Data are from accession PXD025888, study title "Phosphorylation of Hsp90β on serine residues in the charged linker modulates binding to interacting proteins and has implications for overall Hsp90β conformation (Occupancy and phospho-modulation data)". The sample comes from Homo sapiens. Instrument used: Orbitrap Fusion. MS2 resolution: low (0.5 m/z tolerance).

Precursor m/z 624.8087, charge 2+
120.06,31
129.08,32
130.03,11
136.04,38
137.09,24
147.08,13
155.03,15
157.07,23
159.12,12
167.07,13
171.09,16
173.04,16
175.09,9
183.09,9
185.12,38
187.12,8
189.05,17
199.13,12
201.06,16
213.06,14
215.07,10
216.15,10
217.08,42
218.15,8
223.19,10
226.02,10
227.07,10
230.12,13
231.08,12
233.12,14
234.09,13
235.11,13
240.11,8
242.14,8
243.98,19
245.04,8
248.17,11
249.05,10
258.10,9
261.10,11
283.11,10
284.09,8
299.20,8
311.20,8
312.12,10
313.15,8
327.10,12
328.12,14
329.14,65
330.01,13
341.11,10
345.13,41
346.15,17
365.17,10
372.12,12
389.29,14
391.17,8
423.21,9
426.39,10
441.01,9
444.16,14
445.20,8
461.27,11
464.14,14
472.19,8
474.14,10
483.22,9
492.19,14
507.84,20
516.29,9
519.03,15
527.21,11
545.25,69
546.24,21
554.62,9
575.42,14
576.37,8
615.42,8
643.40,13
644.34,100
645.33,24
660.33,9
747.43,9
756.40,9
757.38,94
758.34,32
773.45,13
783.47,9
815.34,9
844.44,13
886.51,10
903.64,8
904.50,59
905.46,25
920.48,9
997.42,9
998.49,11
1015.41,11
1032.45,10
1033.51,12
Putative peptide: TDQFLVTDSGR(+10.01)
Certainty: 0.99
Modified residues: a heavy SILAC label on R11; Molecular formula: C46[13C]6H83N11[15N]4O20; Calculated mass: 1247.6021 Da; Explained intensity: 48%; Protein: Nucleolar protein 11 (NOL11, Q9H8H0); Protein positions: 31-41
Identified fragments: 120.06: immonium F, 167.07: y1-H2O, 185.12: y1, 189.05: a2, 199.13: b2-H2O, 217.08: b2, 242.14: y2, 311.20: y3-H2O, 312.12: y3-NH3, 327.10: b3-H2O, 328.12: b3-NH3, 329.14: y3, 345.13: b3, 444.16: y4, 474.14: b4-H2O, 492.19: b4, 527.21: y5-H2O, 545.25: y5, 546.24: y5 13C, 644.34: y6, 645.33: y6 13C, 757.38: y7, 758.34: y7 13C, 886.51: y8-H2O, 904.50: y8, 905.46: y8 13C, 920.48: b8, 1032.45: y9